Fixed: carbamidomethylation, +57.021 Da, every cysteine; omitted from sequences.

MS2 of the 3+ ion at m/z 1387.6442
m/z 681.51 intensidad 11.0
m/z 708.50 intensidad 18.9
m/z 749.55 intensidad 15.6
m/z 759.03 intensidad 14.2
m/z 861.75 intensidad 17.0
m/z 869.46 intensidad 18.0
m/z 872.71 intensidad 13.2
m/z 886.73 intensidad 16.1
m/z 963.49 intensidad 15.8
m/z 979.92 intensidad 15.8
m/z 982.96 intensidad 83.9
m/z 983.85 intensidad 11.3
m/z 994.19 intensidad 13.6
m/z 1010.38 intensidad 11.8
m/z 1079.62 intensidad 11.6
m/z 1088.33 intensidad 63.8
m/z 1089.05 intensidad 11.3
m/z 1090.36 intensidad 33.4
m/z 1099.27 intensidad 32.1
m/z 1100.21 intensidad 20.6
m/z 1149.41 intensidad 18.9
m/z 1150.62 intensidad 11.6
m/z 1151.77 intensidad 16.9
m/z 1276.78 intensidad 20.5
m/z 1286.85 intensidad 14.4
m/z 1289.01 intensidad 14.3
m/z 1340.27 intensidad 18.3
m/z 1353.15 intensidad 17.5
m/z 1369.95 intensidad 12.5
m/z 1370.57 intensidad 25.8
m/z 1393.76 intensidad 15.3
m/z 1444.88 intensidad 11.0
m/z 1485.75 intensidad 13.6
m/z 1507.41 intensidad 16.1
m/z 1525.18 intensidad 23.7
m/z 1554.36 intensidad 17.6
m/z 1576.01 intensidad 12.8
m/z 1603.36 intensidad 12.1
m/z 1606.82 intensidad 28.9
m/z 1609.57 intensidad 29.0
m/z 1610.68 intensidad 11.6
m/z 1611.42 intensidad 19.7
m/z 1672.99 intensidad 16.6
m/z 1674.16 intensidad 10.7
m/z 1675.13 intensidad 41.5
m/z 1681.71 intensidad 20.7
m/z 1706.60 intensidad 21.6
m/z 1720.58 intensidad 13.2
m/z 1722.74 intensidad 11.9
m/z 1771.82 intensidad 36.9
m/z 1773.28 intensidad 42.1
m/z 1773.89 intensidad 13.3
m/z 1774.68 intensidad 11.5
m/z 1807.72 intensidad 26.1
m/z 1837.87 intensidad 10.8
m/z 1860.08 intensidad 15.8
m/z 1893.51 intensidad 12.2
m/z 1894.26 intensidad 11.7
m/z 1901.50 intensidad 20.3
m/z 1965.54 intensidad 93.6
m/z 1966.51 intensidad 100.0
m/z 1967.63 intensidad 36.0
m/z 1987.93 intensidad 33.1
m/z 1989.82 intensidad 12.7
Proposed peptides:
- FKTPENPAGLGGEVSSTVSQPIPEESEDEGEVDETGVESK - 0.90
Chemical formula: C175H274N44O73
Monoisotopic mass: 4159.9081 Da
Bond coverage: 10 of 39
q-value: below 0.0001
Observed mass: 4159.911 Da
Assignments: 963.49 y9 | 1149.41 y11 +GE | 1393.76 y13 +DE | 1609.57 y15 +SE | 982.96 y18^2 +PEE | 1088.33 y20^2 +PI | 1525.18 y29^2 | 1722.74 y34^2 | 1771.82 b18 | 994.19 b20^2 +SQ | 1099.27 b22^2 +PI | 1276.78 b25^2 +PEE | 1706.60 b33^2 | 1720.58 y16-H2O | 1090.36 b22-H2O^2 or b22-NH3^2 | 1610.68 y15+i

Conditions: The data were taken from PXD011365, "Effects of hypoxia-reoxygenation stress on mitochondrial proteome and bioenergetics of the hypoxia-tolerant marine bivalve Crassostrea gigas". Material from Magallana gigas was analysed. Recorded for this sample: material: gill mitochondria; extract: phosphoprotein-enriched mitochondrial proteins. Proteolytic enzyme: trypsin. MS2 resolution: low (0.5 m/z tolerance).